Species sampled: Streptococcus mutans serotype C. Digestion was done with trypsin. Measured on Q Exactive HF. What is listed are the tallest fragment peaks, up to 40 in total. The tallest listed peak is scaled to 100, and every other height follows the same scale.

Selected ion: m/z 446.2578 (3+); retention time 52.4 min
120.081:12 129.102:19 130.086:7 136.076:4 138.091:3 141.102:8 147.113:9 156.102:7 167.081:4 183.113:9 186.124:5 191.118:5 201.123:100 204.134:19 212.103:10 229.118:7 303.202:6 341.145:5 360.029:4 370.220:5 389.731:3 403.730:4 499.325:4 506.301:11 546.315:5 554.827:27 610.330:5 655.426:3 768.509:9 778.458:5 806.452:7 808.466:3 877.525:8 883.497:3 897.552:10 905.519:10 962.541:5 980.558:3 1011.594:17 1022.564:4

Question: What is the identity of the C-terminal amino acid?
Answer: K, that is, lysine.

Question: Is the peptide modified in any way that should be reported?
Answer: Negative.

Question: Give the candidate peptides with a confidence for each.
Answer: DLPNELRPVVGK
Probability correct: 99%
Runners-up: -

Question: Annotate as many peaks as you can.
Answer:
  201.123 a2
  554.827 y10++
  204.134 y2
  129.102 y1-H2O
  1011.594 y9
  506.301 y9++
  897.552 y8
  212.103 internal PN
  147.113 y1
  768.509 y7
  130.086 y1-NH3
  229.118 b2
  303.202 y3
  370.220 y10+++
  341.145 internal PNE
  186.124 y2-H2O
  610.330 internal PNELR
  546.315 y10-NH3++
  499.325 y5
  655.426 y6